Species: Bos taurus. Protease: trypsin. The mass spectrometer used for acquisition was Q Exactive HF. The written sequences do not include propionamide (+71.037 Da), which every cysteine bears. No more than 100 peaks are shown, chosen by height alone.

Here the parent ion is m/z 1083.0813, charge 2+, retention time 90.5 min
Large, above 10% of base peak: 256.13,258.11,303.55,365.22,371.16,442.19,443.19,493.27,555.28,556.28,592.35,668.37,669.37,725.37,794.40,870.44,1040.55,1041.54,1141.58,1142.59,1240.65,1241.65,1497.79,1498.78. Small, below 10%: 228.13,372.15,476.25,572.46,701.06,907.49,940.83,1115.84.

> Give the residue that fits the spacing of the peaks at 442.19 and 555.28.
Delta = 113.09; match: leucine or isoleucine (L/I) (residue mass 113.08).

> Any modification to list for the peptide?
Reportable modification: yes; acetylation on the N-terminus.

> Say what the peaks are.
228.13 is a3; 256.13 is b3; 258.11 is int. AAD; 365.22 is y3; 371.16 is b4; 442.19 is b5; 443.19 is b5 M+1; 476.25 is y4-NH3; 493.27 is y4; 555.28 is b6; 556.28 is b6 M+1; 592.35 is y5; 668.37 is b7; 669.37 is b7 M+1; 725.37 is b8; 794.40 is b9-H2O; 870.44 is y7; 907.49 is b10-H2O; 1040.55 is y9; 1141.58 is y10; 1142.59 is y10 M+1; 1240.65 is y11; 1241.65 is y11 M+1; 1497.79 is y14; 1498.78 is y14 M+1

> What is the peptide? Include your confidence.
(ac)-AAADALLGSLVTGLYDVQAFK - 99%

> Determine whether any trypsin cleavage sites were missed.
Zero.

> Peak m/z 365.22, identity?
The peak at m/z 365.22 is assigned to y3, which represents the last 3 residues (AFK), charge 1+.